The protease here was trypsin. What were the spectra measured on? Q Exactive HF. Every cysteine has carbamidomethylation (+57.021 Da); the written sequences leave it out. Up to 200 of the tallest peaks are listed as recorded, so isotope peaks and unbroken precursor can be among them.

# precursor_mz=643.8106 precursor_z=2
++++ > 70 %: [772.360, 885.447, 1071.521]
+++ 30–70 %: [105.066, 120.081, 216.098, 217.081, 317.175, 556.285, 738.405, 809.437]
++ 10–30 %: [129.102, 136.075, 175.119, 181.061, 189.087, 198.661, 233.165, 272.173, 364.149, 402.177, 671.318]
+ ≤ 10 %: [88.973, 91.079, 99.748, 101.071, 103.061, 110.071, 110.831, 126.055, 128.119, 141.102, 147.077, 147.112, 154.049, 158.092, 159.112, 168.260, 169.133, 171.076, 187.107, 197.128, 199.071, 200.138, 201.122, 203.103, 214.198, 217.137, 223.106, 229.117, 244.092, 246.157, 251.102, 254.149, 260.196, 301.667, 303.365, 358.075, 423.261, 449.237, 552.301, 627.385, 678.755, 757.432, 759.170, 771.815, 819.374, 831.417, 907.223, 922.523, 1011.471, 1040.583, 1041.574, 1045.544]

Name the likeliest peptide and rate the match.
SQWITDFYAR (prob. 0.99)

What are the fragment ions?
101.07: immonium Q
120.08: immonium F
136.08: immonium Y
158.09: y1-NH3+
175.12: y1+
199.07: b2-NH3+
216.10: b2+
246.16: y2+
402.18: b3+
556.29: y4+
671.32: y5+
772.36: y6+
885.45: y7+
1071.52: y8+
Likely also present: SEFLASVEYLK [z=2] - y1+ 147.11, b2+ 217.08, y2+ 260.20, b3+ 364.15, y3+ 423.26, y4+ 552.30, y6+ 738.41, y7+ 809.44, y8+ 922.52